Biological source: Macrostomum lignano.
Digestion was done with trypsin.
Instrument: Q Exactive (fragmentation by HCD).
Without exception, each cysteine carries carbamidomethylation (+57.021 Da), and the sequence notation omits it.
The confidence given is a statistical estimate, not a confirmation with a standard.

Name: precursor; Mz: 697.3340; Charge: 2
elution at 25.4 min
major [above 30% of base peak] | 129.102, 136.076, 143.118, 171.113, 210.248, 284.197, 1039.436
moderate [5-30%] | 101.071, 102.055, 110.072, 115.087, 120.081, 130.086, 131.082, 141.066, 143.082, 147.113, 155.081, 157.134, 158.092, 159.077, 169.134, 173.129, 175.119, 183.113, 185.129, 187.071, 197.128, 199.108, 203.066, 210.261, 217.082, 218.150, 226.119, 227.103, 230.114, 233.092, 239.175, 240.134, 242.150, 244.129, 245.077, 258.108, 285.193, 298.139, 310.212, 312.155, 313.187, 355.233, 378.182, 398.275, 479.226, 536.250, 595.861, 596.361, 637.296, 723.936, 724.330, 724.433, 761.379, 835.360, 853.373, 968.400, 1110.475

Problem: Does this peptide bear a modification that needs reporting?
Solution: No modification to report.

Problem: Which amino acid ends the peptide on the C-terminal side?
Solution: K, that is, lysine.

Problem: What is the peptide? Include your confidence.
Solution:
- GILAADESTGTCAK (near certain)

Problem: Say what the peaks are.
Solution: 102.06 (immonium E), 115.09 (int AA-CO), 129.10 (y1-H2O), 130.09 (y1-NH3), 131.08 (int TG-CO), 141.07 (int TG-H2O), 143.08 (int AA), 143.12 (a2), 147.11 (y1), 157.13 (int LA-CO), 159.08 (int TG), 171.11 (b2), 185.13 (int LA), 187.07 (int AD), 217.08 (int ES), 218.15 (y2), 245.08 (int DE), 258.11 (int AAD), 284.20 (b3), 355.23 (b4), 378.18 (y3), 479.23 (y4), 536.25 (y5), 637.30 (y6), 724.33 (y7), 835.36 (y8-H2O), 853.37 (y8), 968.40 (y9), 1039.44 (y10), 1110.48 (y11)

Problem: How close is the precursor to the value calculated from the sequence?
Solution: We calculate m/z 697.3350, so the error is -1.5 ppm.